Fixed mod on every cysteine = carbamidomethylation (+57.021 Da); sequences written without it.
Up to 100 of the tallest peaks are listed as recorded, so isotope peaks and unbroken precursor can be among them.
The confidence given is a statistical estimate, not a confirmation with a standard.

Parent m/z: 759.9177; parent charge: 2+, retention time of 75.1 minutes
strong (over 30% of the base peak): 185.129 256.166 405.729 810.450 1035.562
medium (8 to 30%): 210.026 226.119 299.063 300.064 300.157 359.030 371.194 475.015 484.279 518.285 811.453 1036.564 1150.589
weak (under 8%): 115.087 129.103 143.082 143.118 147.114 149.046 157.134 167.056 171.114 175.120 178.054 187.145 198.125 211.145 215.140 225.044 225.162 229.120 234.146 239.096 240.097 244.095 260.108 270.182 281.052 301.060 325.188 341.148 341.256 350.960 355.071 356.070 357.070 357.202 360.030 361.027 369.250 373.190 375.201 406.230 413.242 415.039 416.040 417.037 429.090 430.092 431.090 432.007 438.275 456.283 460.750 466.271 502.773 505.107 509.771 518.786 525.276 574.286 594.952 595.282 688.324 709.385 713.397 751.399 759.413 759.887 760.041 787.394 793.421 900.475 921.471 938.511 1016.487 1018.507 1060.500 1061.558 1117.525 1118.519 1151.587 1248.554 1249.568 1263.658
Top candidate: LAALDPQPPAAVAER, probability 99%
Elemental formula: C67H111N19O21 | Calculated monoisotopic mass: 1517.8202 Da | Mass error: +0.4 ppm | Share of listed intensity explained: 68%
Labelled peaks:
1035.562  y10
810.450  y8
256.166  b3
405.729  y8++
185.129  b2
1036.564  y10 M+1
226.119  PQ internal
1150.589  y11
300.157  ALD internal
518.285  y10++
811.453  y8 M+1
371.194  AALD internal
484.279  b5
171.114  AV internal
713.397  y7
157.134  a2
341.256  a4
406.230  y8++ M+1
1151.587  y11 M+1
938.511  y9
509.771  y10-NH3++
143.118  AV-CO internal
369.250  b4
115.087  AA-CO internal
709.385  b7
518.786  y10++ M+1
229.120  LD internal
198.125  PQ-CO internal
175.120  y1
375.201  y3
341.148  DPQ internal
357.202  y7++
793.421  y8-NH3
456.283  a5
460.750  y9-H2O++
143.082  AA internal
466.271  b5-H2O

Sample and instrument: For digestion, trypsin was used. Mass spectrometer used: Q Exactive.